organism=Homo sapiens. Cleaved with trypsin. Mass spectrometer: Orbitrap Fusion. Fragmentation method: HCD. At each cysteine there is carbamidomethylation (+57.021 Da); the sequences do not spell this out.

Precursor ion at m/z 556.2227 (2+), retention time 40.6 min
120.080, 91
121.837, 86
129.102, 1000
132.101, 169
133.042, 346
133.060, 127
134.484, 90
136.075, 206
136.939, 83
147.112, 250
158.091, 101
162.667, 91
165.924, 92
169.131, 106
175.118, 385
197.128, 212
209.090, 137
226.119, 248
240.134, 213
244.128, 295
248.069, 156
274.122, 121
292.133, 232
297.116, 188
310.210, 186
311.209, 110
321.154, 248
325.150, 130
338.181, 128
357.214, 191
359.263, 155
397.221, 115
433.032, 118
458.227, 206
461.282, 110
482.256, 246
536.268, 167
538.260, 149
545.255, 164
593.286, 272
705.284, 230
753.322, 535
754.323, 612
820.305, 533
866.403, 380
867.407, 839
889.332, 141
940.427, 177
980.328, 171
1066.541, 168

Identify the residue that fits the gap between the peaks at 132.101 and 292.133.
Delta = 160.032; match: cysteine (C) with carbamidomethylation (residue mass 160.031).

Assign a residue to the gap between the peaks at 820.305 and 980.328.
The gap amounts to 160.023; the matching residue is cysteine (C) with carbamidomethylation at residue mass 160.031.

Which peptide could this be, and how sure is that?
1. KEAESCDCL	0.99

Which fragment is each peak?
y1 at 132.101; imm(C(cam)) at 133.042; b2-18 at 240.134; y2-18 at 274.122; y2 at 292.133; b4 at 458.227; b5 at 545.255; b6 at 705.284; b7 at 820.305; b8 at 980.328

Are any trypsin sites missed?
n = 1; after K1.

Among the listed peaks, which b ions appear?
b4, b5, b6, b7 and b8.